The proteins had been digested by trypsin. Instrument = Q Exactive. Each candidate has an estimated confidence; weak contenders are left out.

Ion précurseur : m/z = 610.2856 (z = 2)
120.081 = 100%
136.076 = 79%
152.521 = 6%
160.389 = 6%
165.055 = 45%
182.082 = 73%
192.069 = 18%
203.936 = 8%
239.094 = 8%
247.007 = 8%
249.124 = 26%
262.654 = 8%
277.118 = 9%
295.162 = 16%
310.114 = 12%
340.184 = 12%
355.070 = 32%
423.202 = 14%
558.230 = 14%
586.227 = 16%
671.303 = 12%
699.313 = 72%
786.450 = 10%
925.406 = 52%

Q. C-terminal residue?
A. Y, tyrosine.

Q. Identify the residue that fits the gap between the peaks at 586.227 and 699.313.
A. Gap: 113.086 | Match: leucine or isoleucine (L/I) | Residue mass: 113.084

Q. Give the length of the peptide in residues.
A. 10 amino acid residues.

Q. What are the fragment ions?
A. 120.081 = imm F, 136.076 = imm Y, 182.082 = y1, 249.124 = a2, 277.118 = b2, 295.162 = y2, 310.114 = int. DGH, 423.202 = int. DGHL, 558.230 = a5, 586.227 = b5, 699.313 = b6, 925.406 = b8

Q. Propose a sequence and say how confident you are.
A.
  FEDGHLPEIY, 99%

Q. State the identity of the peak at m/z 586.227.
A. You are looking at b5 at m/z 586.227, which corresponds to the first 5 residues (FEDGH), charge 1+.

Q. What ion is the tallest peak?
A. m/z 120.081: imm F, the immonium ion of phenylalanine.

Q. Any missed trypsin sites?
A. The peptide contains none.